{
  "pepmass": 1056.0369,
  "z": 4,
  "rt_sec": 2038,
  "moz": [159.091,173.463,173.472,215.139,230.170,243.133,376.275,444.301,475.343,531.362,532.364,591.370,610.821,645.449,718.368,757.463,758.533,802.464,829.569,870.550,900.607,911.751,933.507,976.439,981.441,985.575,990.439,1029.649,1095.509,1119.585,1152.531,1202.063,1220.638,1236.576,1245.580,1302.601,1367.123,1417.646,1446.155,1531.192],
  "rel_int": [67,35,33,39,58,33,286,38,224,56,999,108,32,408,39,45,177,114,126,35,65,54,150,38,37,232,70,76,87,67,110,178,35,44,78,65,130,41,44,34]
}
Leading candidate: [TMT6plex]-ITFPNMWTNTC[Carbamidomethyl]C[Carbamidomethyl]SHPLNVSNETGSTLEAAILGVK[TMT6plex], almost certain
PTMs: a TMT 6/10/11-plex tag on the N-terminus, carbamidomethylation on C11, carbamidomethylation on C12 and a TMT 6/10/11-plex tag on K34; Theoretical neutral mass: 4220.1110 Da; Mass error: +1.8 ppm; Explained intensity: 87%; Cleavages seen: 23 of 33; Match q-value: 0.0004; Protein match: isopentenyl-diphosphate Delta-isomerase (CTHT_0033420, G0S5S2); Location: 100-133; Protein's organism: Chaetomium thermophilum; Observed mass: 4220.118 Da; Stretches of unproven order: I1-T2, P4-N5, N9-H14, P15-L16, S24-L26
Fragment assignments: [(376.275, "y1"), (475.343, "y2"), (532.364, "y3"), (645.449, "y4"), (758.533, "y5"), (829.569, "y6"), (900.607, "y7"), (1029.649, "y8"), (444.301, "b2"), (591.370, "b3"), (802.464, "b5"), (933.507, "b6"), (1119.585, "b7"), (1220.638, "b8"), (990.439, "b14++"), (1095.509, "b16++"), (1152.531, "b17++"), (1202.063, "b18++"), (1245.580, "b19++"), (1302.601, "b20++"), (1367.123, "b21++"), (1417.646, "b22++"), (1446.155, "b23++"), (981.441, "b14-H2O++"), (1236.576, "b19-H2O++"), (1531.192, "b25-H2O++"), (215.139, "int TL"), (243.133, "int LE"), (159.091, "imm(W)"), (230.170, "whole tag")]

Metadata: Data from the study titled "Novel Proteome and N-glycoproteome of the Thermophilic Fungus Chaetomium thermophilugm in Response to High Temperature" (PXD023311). The sample material stems from Thermochaetoides thermophila. Recorded for this sample: strain: CGMCC 3.17990; material: mycelium; medium: CCM medium; time: 3 days growth; temperature: 30, 50 and 55 °C mixed in one TMT set; fraction: 2. The proteins were cleaved with trypsin. The measurements used Q Exactive Plus as the mass spectrometer and HCD for fragmentation.